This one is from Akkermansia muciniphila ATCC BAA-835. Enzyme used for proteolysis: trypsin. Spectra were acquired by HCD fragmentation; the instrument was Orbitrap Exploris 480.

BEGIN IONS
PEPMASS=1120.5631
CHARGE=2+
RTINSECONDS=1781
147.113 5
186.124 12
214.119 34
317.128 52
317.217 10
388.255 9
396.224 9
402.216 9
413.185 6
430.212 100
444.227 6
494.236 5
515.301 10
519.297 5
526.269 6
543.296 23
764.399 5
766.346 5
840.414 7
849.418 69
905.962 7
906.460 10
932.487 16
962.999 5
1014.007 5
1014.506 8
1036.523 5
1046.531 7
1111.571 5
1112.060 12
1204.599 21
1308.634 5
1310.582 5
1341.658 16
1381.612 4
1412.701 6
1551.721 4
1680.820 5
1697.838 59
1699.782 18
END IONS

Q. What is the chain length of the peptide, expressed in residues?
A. 23 residues.

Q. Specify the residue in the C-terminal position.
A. That is lysine (K).

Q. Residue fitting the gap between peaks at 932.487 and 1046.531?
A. The two peaks differ by 114.044; this matches asparagine (N), residue mass 114.043.

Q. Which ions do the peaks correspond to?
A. b(4) = 430.212; y(18)^2 = 849.418; y(18) = 1697.838; b(3) = 317.128; b(2) = 214.119; b(5) = 543.296; y(13) = 1204.599; y(14) = 1341.658; y(10) = 932.487; a(2) = 186.124; y(3) = 317.217; a(5) = 515.301; y(19)^2 iso1 = 906.460; y(4) = 388.255; a(4) = 402.216; y(21)^2 iso1 = 1014.506; y(19)^2 = 905.962; y(18)-H2O^2 = 840.414; y(11) = 1046.531; b(4)-NH3 = 413.185; b(5)-NH3 = 526.269; y(15) = 1412.701; y(8) = 764.399; b(13) = 1308.634; b(10) = 1036.523; y(5) = 519.297; y(21)^2 = 1014.007; int. PTSAH = 494.236; y(1) = 147.113

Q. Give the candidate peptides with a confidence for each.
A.
1) NVCLIPTSAHGTNPASSAMAGLK [99%]

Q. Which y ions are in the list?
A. y1, y3, y4, y5, y8, y10, y11, y13, y14, y15, y18, y19 and y21.

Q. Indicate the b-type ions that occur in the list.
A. b2, b3, b4, b5, b10 and b13.